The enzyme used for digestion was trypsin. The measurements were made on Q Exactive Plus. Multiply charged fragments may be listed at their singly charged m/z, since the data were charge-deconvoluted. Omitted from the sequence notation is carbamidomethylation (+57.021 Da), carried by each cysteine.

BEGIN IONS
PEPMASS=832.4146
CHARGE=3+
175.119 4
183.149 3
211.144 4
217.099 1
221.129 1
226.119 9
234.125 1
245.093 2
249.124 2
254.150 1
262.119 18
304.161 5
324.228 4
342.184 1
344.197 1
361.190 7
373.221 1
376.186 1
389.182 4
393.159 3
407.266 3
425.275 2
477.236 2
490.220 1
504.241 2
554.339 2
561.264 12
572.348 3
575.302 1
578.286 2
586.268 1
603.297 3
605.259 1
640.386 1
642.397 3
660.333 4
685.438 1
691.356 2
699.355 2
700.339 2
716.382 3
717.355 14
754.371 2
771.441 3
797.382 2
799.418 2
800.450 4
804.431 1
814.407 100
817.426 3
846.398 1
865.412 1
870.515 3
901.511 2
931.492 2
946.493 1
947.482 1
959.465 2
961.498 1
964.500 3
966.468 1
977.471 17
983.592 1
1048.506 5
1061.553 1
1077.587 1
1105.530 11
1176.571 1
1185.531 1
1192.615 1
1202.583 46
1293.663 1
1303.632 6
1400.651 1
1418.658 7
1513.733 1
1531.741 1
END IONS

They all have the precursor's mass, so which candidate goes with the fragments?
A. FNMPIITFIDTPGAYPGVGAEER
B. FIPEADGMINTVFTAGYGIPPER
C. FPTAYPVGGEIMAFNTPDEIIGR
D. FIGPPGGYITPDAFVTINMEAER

Option A: FNMPIITFIDTPGAYPGVGAEER. b and y ion matches: 23 for A, 2 for B, 2 for C and 4 for D.

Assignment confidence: 99%
Explained peaks: 175.119 (y1), 304.161 (y2), 504.241 (y4), 561.264 (y5), 660.333 (y6), 717.355 (y7), 814.407 (y8), 977.471 (y9), 1048.506 (y10), 1105.530 (y11), 1202.583 (y12), 1303.632 (y13), 1418.658 (y14), 1531.741 (y15), 262.119 (b2), 393.159 (b3), 603.297 (b5), 716.382 (b6), 817.426 (b7), 964.500 (b8), 1077.587 (b9), 1192.615 (b10), 1293.663 (b11), 797.382 (y8-NH3), 959.465 (y9-H2O), 1400.651 (y14-H2O), 1513.733 (y15-H2O), 245.093 (b2-NH3), 586.268 (b5-NH3), 699.355 (b6-NH3), 799.418 (b7-H2O), 946.493 (b8-H2O), 234.125 (a2), 575.302 (a5), 183.149 (int(PI-CO)), 211.144 (int(PI)), 221.129 (int(TF-CO)), 226.119 (int(PGA)), 249.124 (int(TF)), 254.150 (int(PGV)), 324.228 (int(PII)), 342.184 (int(MPI)), 376.186 (int(FID)), 389.182 (int(PGAY)), 425.275 (int(PIIT)), 477.236 (int(TFID)), 572.348 (int(PIITF))